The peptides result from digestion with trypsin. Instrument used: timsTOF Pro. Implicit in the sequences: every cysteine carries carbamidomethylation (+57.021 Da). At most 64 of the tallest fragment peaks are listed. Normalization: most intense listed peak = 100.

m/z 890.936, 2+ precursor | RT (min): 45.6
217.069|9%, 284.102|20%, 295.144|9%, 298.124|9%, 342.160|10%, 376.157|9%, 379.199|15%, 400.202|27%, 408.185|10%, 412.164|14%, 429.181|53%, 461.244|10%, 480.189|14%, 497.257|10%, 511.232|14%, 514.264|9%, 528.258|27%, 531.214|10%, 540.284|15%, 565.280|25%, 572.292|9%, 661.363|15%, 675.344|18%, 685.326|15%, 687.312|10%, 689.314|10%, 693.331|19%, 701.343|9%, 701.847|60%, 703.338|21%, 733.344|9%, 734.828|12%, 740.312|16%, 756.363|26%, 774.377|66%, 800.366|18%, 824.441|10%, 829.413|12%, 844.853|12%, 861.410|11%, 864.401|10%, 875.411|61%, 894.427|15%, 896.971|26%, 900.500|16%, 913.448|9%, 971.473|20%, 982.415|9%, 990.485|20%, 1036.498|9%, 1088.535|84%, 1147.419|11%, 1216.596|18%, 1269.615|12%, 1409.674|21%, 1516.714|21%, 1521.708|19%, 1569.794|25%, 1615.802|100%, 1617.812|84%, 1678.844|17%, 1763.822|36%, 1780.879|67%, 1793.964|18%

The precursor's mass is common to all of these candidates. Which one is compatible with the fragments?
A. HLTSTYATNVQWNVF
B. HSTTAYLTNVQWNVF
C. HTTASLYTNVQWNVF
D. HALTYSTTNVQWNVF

HLTSTYATNVQWNVF, labeled A. Counting the matched b and y ions gives 12 for A, 10 for B, 10 for C and 10 for D.

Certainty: high, 99%
Explained peaks: y3 379.20 | y4 565.28 | y5 693.33 | b5 540.28 | b6 703.34 | b7 774.38 | b8 875.41 | b10 1088.54 | b11 1216.60 | b12 2+ 701.85 | b13 1516.71 | b14 1615.80 | y8-NH3 990.49 | b6-H2O 685.33 | b7-H2O 756.36 | b9-H2O 971.47 | a6 675.34 | int NVQW 528.26